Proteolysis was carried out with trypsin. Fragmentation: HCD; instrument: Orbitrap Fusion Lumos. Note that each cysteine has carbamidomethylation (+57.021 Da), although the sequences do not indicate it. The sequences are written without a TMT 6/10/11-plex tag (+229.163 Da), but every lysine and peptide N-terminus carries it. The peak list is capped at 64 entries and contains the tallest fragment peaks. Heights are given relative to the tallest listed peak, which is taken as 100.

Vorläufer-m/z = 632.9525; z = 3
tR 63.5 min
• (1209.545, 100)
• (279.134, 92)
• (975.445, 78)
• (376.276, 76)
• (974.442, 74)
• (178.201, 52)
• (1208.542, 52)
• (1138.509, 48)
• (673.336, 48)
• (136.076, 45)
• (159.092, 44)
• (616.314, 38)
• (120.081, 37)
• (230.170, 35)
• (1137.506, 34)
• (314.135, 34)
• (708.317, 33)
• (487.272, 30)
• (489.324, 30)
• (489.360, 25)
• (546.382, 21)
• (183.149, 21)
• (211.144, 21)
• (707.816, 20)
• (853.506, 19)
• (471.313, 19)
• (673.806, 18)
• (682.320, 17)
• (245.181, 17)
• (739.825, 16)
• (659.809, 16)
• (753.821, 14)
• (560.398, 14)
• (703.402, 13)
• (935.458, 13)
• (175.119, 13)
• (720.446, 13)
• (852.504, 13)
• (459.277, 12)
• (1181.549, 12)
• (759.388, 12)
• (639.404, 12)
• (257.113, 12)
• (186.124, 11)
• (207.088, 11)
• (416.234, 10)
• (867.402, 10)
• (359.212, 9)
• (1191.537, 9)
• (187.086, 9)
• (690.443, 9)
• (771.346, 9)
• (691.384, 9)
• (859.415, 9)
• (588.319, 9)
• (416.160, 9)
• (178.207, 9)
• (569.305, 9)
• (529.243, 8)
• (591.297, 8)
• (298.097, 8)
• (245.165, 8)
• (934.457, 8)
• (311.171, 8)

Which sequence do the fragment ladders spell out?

The 3+ precursor at m/z 632.9525 corresponds to a neutral mass of 1895.836 Da.

Reading the b ions from the N-terminus, with a proton (1.007) as the start:
b1 359.212: +358.205 = E with the terminal +229.16
b2 416.234: +57.022 = G
b3 487.272: +71.038 = A
b4 616.314: +129.042 = E
b5 673.336: +57.022 = G
b6 859.415: +186.079 = W
b7 974.442: +115.027 = D
b8 1137.506: +163.064 = Y
b9 1208.542: +71.036 = A
Gap between the last b ion and the whole peptide (MH+, less water): 670.29 = a gap, left open

Putting the steps together: EGAEGWDYA<670.29>. This is not a full sequence.

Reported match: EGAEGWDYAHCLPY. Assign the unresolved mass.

Gap 670.29 -> HC(cam)LPY (670.290)
Total: 1895.835 Da calculated, 1895.836 Da from the precursor.

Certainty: 99%
Peak labels: 279.134 is y2 +PY, 359.212 is b1 +E, 416.234 is b2 +G, 487.272 is b3 +A, 616.314 is b4 +E, 673.336 is b5 +G, 859.415 is b6 +W, 974.442 is b7 +D, 1137.506 is b8 +Y, 1208.542 is b9 +A, 459.277 is a3, 588.319 is a4, 136.076 is immonium Y, 159.092 is immonium W, 230.170 is tag ion, 975.445 is b7 isotope